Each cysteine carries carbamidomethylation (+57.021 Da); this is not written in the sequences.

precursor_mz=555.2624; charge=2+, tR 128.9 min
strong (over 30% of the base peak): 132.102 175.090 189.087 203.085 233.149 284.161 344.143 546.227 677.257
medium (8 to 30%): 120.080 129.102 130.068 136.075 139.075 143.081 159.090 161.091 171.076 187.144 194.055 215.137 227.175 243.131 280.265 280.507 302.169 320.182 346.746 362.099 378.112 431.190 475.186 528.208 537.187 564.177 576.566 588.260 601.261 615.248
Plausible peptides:
  MALDDMISTL 99%
Chemical formula: C46H80N10O17S2
Calculated monoisotopic mass: 1108.5144 Da
Precursor error: -3.8 ppm
Bonds covered: 7 of 9
Protein match: T-complex protein 1 subunit gamma (Cct3, G3HG83)
Residues: 128-137
Protein's organism: Cricetulus griseus
Neutral mass: 1108.510 Da
Order not fixed by the main ion series: M1-A2, L3-D4
Peak identities: y1 = 132.102, internal ST-CO = 161.091, internal ST-H2O = 171.076, a2 = 175.090, internal ST = 189.087, b2 = 203.085, y2-H2O = 215.137, y2 = 233.149, y3-H2O = 302.169, y3 = 320.182, internal LDD = 344.143, internal DDM = 362.099, b4 = 431.190, internal LDDM = 475.186, b5-H2O = 528.208, b5 = 546.227, b6 = 677.257

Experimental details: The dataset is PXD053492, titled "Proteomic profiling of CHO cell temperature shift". Organism of origin: Cricetulus griseus. Experimental condition: strain: CHO-K1 (monoclonal antibody producing); material: cells; medium: SFM-II; treatment: temperature shift to 31 °C. The proteins were cleaved with trypsin. The spectra come from Orbitrap Eclipse, and fragmentation was by HCD.